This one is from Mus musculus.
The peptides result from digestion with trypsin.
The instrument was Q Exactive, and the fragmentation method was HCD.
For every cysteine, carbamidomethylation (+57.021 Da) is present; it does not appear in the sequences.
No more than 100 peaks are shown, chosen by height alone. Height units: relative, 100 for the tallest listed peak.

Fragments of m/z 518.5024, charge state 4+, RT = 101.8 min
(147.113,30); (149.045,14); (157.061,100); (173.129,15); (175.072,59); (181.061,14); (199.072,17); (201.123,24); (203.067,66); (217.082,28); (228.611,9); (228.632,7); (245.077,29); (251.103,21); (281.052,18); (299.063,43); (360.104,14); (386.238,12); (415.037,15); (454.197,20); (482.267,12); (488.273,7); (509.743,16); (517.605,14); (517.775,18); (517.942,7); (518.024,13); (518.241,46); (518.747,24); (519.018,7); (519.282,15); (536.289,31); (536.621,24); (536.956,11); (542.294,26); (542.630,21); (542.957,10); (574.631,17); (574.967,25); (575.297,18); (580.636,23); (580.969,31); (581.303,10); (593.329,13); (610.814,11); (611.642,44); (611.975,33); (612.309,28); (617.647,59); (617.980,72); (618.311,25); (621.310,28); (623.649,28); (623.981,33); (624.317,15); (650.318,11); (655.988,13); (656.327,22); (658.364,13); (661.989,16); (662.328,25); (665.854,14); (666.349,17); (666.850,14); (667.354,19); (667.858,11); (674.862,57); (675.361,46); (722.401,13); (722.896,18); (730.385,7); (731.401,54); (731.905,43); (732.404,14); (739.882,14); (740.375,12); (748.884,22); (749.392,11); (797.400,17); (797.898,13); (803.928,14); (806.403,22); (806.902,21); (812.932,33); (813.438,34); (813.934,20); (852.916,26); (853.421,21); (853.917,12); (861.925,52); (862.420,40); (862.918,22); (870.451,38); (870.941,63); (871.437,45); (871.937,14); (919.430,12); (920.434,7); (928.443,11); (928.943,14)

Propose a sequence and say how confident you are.
SDEDYLYREELARFHK, near certain

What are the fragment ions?
| m/z | ion |
|---|---|
| 203.067 | b2 |
| 175.072 | a2 |
| 674.862 | y10 2+ |
| 731.401 | y11 2+ |
| 861.925 | y13-NH3 2+ |
| 675.361 | y10 2+ isotope |
| 731.905 | y11 2+ isotope |
| 862.420 | y13-NH3 2+ isotope |
| 870.451 | y13 2+ |
| 813.438 | y12 2+ isotope |
| 812.932 | y12 2+ |
| 623.981 | y14 3+ isotope |
| 580.969 | y13 3+ isotope |
| 147.113 | y1 |
| 623.649 | y14 3+ |
| 542.294 | y12 3+ |
| 662.328 | y15 3+ isotope |
| 580.636 | y13 3+ |
| 862.918 | y13-NH3 2+ 2nd isotope |
| 542.630 | y12 3+ isotope |
| 813.934 | y12 2+ 2nd isotope |
| 667.354 | y10-NH3 2+ 2nd isotope |
| 722.896 | y11-NH3 2+ |
| 666.349 | y10-NH3 2+ |
| 661.989 | y15 3+ |
| 624.317 | y14 3+ 2nd isotope |
| 360.104 | int DED |
| 803.928 | y12-H2O 2+ |
| 665.854 | y10-H2O 2+ |
| 732.404 | y11 2+ 2nd isotope |
| 666.850 | y10-NH3 2+ isotope |
| 593.329 | y9 2+ |
| 722.401 | y11-H2O 2+ |
| 386.238 | y6 2+ |
| 667.858 | y10-NH3 2+ 3rd isotope |
| 581.303 | y13 3+ 2nd isotope |

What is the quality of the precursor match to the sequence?
With a calculated m/z of 518.5024, the error comes to -0.1 ppm.

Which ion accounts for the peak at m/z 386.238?
Peak m/z 386.238 -> y6 2+: the last 6 residues (LARFHK), charge 2+.

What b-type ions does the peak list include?
b2.